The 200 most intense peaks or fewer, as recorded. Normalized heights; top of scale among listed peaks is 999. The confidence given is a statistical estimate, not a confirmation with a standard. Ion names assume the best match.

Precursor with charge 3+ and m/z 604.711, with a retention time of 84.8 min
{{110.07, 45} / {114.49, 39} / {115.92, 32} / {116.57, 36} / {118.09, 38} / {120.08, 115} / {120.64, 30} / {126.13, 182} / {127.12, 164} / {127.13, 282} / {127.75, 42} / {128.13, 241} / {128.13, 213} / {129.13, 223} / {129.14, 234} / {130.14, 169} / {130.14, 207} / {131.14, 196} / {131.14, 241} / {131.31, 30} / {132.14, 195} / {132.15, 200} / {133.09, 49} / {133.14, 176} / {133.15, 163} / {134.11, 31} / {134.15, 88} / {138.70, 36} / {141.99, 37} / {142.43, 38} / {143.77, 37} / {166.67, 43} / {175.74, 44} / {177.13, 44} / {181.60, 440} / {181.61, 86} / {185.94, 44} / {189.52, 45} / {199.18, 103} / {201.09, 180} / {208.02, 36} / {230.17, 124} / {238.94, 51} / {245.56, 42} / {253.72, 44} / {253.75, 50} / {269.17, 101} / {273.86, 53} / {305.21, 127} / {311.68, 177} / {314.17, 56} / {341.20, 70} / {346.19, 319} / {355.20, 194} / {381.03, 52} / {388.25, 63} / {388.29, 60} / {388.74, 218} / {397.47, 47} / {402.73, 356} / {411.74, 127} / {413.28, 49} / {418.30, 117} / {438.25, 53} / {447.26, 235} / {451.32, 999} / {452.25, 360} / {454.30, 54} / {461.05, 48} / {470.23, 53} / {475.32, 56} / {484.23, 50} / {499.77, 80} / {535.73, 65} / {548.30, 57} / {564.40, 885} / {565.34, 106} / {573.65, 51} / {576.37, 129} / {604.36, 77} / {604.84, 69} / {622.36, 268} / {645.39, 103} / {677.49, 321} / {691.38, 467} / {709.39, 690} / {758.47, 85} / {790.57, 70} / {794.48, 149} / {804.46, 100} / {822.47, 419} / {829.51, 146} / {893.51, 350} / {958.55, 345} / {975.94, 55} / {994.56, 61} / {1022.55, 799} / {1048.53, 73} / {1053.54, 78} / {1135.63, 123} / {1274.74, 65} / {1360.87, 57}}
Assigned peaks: 126.13 is reporter ion, 127.12 is reporter ion, 127.13 is reporter ion, 128.13 is reporter ion, 128.13 is reporter ion, 129.13 is reporter ion, 129.14 is reporter ion, 130.14 is reporter ion, 130.14 is reporter ion, 131.14 is reporter ion, 131.14 is reporter ion, 132.14 is reporter ion, 132.15 is reporter ion, 133.14 is reporter ion, 133.15 is reporter ion, 134.15 is reporter ion, 201.09 is int(AE), 305.21 is intact tag, 314.17 is int(LAE), 451.32 is y1, 452.25 is b1, 454.30 is y10+++, 564.40 is y2, 565.34 is b2, 622.36 is b3, 645.39 is b4-CH4SO, 677.49 is y3, 691.38 is b4-H2O, 709.39 is b4, 758.47 is b5-CH4SO, 790.57 is y4, 794.48 is a5, 804.46 is b5-H2O, 822.47 is b5, 829.51 is b6-CH4SO, 893.51 is b6, 958.55 is b7-CH4SO, 994.56 is a7, 1022.55 is b7, 1135.63 is b8, 1360.87 is y10
Proposed sequence: [+304.2071]-M[+15.9949]IGSLAEILLK[+304.2071] (very strong)
PTMs: a TMTpro tag on the N-terminus, oxidation on M1 and a TMTpro tag on K11 | Elemental formula: C70[13C]14H148N14[15N]4O22S | Monoisotopic mass: 1811.1087 Da | Backbone bonds with an ion: 10 of 10 | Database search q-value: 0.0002 | Species: Mus musculus | Neutral mass: 1811.111 Da | Peptide ends: one end was not made by the enzyme

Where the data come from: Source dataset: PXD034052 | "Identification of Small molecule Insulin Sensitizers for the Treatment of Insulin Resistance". Derived from Mus musculus. Sample conditions: multiplex: pooled TMTpro-16plex channels of mixed experimental conditions. The digesting enzyme was trypsin. The instrument was Orbitrap Eclipse, and the fragmentation method was HCD.